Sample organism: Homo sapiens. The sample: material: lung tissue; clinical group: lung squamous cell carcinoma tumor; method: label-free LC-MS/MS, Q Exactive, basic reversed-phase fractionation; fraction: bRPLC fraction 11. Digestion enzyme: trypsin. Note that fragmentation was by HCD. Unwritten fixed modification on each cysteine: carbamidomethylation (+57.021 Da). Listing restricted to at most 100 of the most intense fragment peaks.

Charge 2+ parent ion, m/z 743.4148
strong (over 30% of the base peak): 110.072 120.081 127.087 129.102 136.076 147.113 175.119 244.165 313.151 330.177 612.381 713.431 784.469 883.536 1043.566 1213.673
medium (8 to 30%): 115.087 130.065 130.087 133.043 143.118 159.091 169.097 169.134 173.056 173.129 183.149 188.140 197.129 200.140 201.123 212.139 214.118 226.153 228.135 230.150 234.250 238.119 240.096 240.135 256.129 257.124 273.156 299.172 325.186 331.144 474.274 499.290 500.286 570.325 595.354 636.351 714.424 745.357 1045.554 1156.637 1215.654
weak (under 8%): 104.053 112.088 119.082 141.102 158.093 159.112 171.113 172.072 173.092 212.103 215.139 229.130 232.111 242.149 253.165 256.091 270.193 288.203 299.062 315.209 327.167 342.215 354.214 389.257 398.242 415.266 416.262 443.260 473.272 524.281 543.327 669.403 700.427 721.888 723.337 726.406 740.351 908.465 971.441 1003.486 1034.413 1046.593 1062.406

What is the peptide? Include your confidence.
(carb)-TKGLCVATPVQLR (prob. 99%)

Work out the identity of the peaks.
imm. R-NH3 112.088; imm. C(cam) 133.043; y1-NH3 158.093; y1 175.119; b2-NH3 256.129; y2-H2O 270.193; b2 273.156; y2 288.203; b3-NH3 313.151; PVQ internal 325.186; b3 330.177; GLC internal 331.144; a4 415.266; y3 416.262; b4 443.260; y5-NH3 595.354; y5 612.381; y6 713.431; y7 784.469; y8 883.536; y9 1043.566; y11 1213.673

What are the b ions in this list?
b2, b3 and b4.

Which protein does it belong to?
Complement C4-A (C4A, P0C0L4), residues 816 to 828; it is shared, with other genes numbering 1.

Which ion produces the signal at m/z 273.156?
m/z 273.156, ion b2, the first 2 residues (TK), charge 1+.